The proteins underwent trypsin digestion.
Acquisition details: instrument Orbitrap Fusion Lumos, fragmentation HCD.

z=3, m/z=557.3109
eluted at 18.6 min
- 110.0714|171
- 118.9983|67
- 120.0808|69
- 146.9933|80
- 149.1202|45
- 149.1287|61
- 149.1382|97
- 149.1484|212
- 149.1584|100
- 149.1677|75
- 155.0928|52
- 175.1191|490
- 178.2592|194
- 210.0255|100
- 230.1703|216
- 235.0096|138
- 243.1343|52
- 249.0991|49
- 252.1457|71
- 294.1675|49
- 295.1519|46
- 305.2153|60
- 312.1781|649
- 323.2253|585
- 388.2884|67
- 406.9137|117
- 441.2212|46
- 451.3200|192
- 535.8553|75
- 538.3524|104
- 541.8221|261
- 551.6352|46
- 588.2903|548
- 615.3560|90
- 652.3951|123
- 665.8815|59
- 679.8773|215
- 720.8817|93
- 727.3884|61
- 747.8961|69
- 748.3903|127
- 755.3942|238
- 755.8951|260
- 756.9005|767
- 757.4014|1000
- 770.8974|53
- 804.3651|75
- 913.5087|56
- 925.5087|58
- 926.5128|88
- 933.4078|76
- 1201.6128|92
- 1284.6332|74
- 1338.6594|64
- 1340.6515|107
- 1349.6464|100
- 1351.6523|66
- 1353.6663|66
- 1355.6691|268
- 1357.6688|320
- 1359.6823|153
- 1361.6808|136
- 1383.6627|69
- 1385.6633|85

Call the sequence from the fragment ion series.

The neutral mass calculated from the precursor m/z 557.3109 and charge 3+ is 1668.911 Da.

In the y series, reading runs from the C-terminus and begins at water plus a proton (19.018):
y1 175.1191: +156.1013 = R
y2 312.1781: +137.0590 = H
y3 441.2212: +129.0431 = E
y4 588.2903: +147.0691 = F
y6 804.3651: +216.0748 = possibly D + T, or E + S
y7 933.4078: +129.0427 = E
Gap between the last y ion and the whole peptide (MH+): 736.51 = K(+304.21) with the terminal +304.21

Sequence with mass gaps: (+304.21)-K(+304.21)E(216.0748 Da)FEHR.

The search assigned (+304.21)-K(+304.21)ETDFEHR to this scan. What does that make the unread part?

216.0748 = TD (calculated 216.075)
Peptide mass: 1668.908 Da (calculated).

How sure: almost certain
Ion assignments:
110.0714: H immonium
120.0808: F immonium
175.1191: y1
294.1675: y2-H2O
295.1519: y2-NH3
305.2153: intact tag
312.1781: y2
441.2212: y3
541.8221: b4 2+
551.6352: parent-NH3 3+
588.2903: y4
615.3560: b5 2+
679.8773: b6 2+
804.3651: y6
933.4078: y7